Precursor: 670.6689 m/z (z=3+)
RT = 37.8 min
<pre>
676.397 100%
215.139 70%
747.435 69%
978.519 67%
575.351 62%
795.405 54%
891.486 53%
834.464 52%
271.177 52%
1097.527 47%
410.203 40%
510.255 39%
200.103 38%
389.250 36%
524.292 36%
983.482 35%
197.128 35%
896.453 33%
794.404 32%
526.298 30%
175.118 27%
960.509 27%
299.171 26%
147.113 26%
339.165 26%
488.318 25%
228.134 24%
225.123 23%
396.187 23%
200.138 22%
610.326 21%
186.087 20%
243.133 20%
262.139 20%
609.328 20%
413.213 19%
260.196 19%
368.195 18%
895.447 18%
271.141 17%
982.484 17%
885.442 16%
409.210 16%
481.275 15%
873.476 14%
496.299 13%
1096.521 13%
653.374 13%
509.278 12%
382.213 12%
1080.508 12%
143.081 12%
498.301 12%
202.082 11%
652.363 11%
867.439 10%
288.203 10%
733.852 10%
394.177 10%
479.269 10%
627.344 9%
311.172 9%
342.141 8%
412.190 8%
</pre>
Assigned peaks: y_1 (175.118), y_2 (288.203), y_3 (389.250), y_4 (488.318), y_5 (575.351), y_6 (676.397), y_7 (747.435), y_8 (834.464), y_9 (891.486), y_10 (978.519), b_2 (143.081), b_3 (200.103), b_4 (299.171), b_5 (413.213), b_6 (526.298), b_7 (627.344), b_11 (885.442), y_2-NH3 (271.177), y_9-H2O (873.476), y_10-H2O (960.509), y_16-H2O 2+ (733.852), b_5-NH3 (396.187), a_6 (498.301), int. IT-H2O (197.128), int. NI-CO (200.138), int. SGG (202.082), int. IT (215.139), int. NI (228.134), int. GVN (271.141)
Sequence: AAGVNITSGGGM(ox)SGSATSVTIR
Probability correct: 99%
Next best: n/a
Formula: C80H140N26O32S
Calculated monoisotopic mass: 2008.9848 Da
Intensity explained: 57%
Bonds covered: 17 of 21
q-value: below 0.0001
Measured neutral mass: 2008.985 Da
Further peaks fit a co-eluting peptide: ELNSTGQVTFDK, 2+, precursor 669.83. Ions: y_1 (147.113), b_2 (243.133), y_2 (262.139), y_3 (409.210), y_4 (510.255), y_5 (609.328), y_7 (794.404), y_8 (895.447), y_9 (982.484), y_10 (1096.521)

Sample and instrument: Sample from Maribacter sp. MAR_2009_72. Conditions of this sample: strain: MAR_2009_72 (DSM 29384); material: cells; medium: HaHa_100V with 0.3 g/L casamino acids; treatment: galactose; dose: 2 g/L; time: harvest at OD600 0.25. Cleavage enzyme: trypsin. Spectra from Q Exactive HF, fragmentation method HCD.